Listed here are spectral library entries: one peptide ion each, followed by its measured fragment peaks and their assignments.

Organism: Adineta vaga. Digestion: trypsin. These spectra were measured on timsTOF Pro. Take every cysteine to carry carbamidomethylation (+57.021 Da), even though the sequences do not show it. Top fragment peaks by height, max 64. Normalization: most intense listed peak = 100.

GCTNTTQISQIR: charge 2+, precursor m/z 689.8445
288.202 (7%) (y2)
292.128 (14%)
317.143 (6%) (TNT internal)
319.110 (6%) (b3)
388.132 (7%)
416.261 (15%) (y3)
433.145 (11%) (b4)
499.161 (6%)
502.727 (17%)
503.293 (100%) (y4)
516.192 (6%) (b5-H2O)
528.233 (7%)
535.196 (7%)
546.243 (21%)
554.797 (6%)
564.797 (6%)
568.222 (6%)
591.256 (8%)
598.313 (6%)
600.210 (10%)
606.294 (20%)
616.377 (52%) (y5)
617.234 (20%) (b6-H2O)
626.311 (8%)
626.319 (8%)
641.805 (6%)
659.334 (8%)
662.337 (6%)
674.292 (7%)
680.835 (15%) (precursor-H2O++)
691.808 (15%)
727.268 (12%)
727.289 (7%)
744.436 (69%) (y6)
745.301 (8%) (b7-H2O)
746.270 (7%) (b7-NH3)
751.329 (6%)
792.366 (17%)
827.464 (7%) (y7-H2O)
845.482 (81%) (y7)
846.460 (9%)
858.384 (7%) (b8-H2O)
871.426 (8%)
876.384 (17%) (b8)
928.520 (7%) (y8-H2O)
946.534 (59%) (y8)
1004.443 (22%)
1025.542 (7%)
1042.569 (9%) (y9-H2O)
1043.547 (18%) (y9-NH3)
1060.574 (53%) (y9)
1073.465 (10%) (b10-H2O)
1091.478 (22%) (b10)
1125.599 (14%)
1143.609 (41%) (y10-H2O)
1144.597 (17%) (y10-NH3)
1161.623 (53%) (y10)
1325.620 (12%)
1343.645 (36%)
1361.646 (36%)
1363.588 (17%)
1378.601 (79%)
1378.679 (36%) (precursor)
1938.961 (12%)
Estimated confidence: confident, 99%